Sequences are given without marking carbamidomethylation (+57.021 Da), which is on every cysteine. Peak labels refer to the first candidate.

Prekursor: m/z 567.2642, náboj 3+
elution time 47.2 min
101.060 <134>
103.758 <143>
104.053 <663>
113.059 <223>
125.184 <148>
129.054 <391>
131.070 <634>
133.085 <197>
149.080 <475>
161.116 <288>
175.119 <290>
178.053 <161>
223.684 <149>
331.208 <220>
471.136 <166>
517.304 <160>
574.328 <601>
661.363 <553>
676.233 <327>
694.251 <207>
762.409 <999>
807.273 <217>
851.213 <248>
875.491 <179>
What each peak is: 104.053 imm(M), 175.119 y1, 331.208 y3, 517.304 y5, 574.328 y6, 661.363 y7, 676.233 b6-18, 694.251 b6, 762.409 y8, 807.273 b7-18, 875.491 y9
Likeliest peptide: CPDGYTMITSGSVGVR
Confidence in the match: very high
Calculated mass: 1698.7705 Da
Precursor error: +0.1 ppm
Intensity explained: 57%
Bond coverage: 8 of 15
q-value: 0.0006
Protein: Stabilin-2 (STAB2, Q8WWQ8)
Location: 54-69
Organism: Homo sapiens
Residues whose order the peaks leave open: C1-T6, S12-V13, G14-V15

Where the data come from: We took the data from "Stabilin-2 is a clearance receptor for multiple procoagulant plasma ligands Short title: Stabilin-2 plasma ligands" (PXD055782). Sample source (organism): Homo sapiens. Conditions of this sample: material: cultured cells incubated with human plasma; treatment: human plasma and biotin (TurboID proximity labeling); extract: streptavidin pull-down of biotinylated proteins. Peptides were produced with trypsin as the protease. The peptide ions were fragmented by HCD; the mass spectrometer was Q Exactive.